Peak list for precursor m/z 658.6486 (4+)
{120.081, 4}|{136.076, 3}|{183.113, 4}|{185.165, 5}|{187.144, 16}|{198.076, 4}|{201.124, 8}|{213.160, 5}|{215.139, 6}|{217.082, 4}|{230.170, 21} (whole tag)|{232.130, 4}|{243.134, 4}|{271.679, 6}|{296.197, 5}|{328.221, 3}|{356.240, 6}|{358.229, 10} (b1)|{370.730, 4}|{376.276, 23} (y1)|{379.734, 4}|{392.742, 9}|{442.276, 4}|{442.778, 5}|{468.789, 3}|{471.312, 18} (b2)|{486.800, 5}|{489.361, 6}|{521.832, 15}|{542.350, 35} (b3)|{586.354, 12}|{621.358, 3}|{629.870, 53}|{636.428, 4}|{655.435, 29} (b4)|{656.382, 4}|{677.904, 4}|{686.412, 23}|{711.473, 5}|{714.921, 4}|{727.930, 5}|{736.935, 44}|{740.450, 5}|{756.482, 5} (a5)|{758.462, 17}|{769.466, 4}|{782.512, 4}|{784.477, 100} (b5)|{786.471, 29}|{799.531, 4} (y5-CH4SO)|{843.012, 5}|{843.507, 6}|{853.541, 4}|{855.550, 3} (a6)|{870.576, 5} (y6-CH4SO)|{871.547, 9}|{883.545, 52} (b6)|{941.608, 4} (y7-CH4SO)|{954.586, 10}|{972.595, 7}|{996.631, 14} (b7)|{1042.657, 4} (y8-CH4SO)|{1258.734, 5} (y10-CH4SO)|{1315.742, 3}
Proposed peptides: {"[TMT6plex]-QLALEVIVTLSETAAAM[Oxidation]LRK[TMT6plex]": "90%"}
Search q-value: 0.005 | Taxon: Homo sapiens | Residues the ladder does not order: V8-R19

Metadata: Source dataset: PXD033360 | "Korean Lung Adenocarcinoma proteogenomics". Biological source: Homo sapiens. Recorded for this sample: material: lung tissue; clinical group: never-smoker lung adenocarcinoma without EGFR or ALK alteration; extract: tryptic peptides, high-pH reversed-phase fraction, global proteome; fraction: 21. Peptides were produced with trypsin as the protease. MS/MS on Q Exactive, fragmentation by HCD.